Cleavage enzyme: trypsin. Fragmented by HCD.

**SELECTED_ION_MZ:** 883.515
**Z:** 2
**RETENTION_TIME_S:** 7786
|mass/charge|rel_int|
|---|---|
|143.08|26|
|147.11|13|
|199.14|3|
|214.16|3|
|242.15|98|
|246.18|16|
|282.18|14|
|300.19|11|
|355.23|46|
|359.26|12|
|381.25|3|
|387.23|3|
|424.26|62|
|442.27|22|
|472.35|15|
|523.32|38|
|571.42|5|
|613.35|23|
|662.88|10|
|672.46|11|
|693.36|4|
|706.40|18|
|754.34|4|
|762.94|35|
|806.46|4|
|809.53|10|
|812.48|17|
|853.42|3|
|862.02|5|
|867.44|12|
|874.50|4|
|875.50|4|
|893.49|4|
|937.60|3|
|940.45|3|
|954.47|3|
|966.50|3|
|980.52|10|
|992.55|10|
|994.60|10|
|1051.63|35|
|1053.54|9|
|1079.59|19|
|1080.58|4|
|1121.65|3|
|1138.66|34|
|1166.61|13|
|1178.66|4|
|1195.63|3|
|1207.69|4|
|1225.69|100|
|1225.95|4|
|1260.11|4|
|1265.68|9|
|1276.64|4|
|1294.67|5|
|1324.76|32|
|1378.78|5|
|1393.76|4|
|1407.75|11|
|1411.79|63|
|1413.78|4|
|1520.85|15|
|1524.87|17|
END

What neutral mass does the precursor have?
Neutral mass = 2 × (m/z − 1.00728) = 1765.015 Da.

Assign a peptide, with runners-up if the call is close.
[Carbamyl]-VVLSVSSGGQHTVLLVK, high

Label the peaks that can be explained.
b1+ (143.08) | y1+ (147.11) | a2+ (214.16) | b2+ (242.15) | y2+ (246.18) | int. VLS-H2O (282.18) | int. VLS (300.19) | b3+ (355.23) | y3+ (359.26) | int. LSVS (387.23) | b4-H2O+ (424.26) | b4+ (442.27) | y4+ (472.35) | b5-H2O+ (523.32) | y5+ (571.42) | y12++ (613.35) | y13++ (662.88) | y6+ (672.46) | y14++ (706.40) | y15++ (762.94) | y7+ (809.53) | y16++ (812.48) | precursor-H2O++ (874.50) | y8+ (937.60) | y9+ (994.60) | y10+ (1051.63) | y11-NH3+ (1121.65) | y11+ (1138.66) | y12-H2O+ (1207.69) | y12+ (1225.69) | b13-H2O+ (1276.64) | b13+ (1294.67) | y13+ (1324.76) | b14+ (1407.75) | y14+ (1411.79) | b15+ (1520.85) | y15+ (1524.87)

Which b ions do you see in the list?
b1, b2, b3, b4, b13, b14 and b15.

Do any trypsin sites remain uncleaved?
Missed sites: 0.

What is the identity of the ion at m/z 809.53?
The peak at m/z 809.53 belongs to y7+, i.e. the last 7 residues (HTVLLVK), charge 1+.